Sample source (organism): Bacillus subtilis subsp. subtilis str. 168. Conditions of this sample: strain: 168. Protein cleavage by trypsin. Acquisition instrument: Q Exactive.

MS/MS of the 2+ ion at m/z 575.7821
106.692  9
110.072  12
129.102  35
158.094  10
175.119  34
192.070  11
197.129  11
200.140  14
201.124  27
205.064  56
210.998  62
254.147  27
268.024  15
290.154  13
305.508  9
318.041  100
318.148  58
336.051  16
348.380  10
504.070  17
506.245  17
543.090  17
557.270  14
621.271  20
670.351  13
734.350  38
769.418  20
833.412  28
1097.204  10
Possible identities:
  M(+15.99)GLVLDM(+15.99)SPR (confidence 0.99)
Mods: oxidation on M1 and oxidation on M7
Matched intensity: 48%
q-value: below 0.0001
From protein: DNA-directed RNA polymerase subunit beta' (rpoC, P37871)
Residues whose order the peaks leave open: M1-G2, M7-P9
Annotated peaks: y1 at 175.119 | y4 at 506.245 | y5 at 621.271 | y6 at 734.350 | y7 at 833.412 | b2 at 205.064 | b3 at 318.148 | y1-NH3 at 158.094 | y5-CH4SO at 557.270 | y6-CH4SO at 670.351 | y7-CH4SO at 769.418 | b3-CH4SO at 254.147 | a3 at 290.154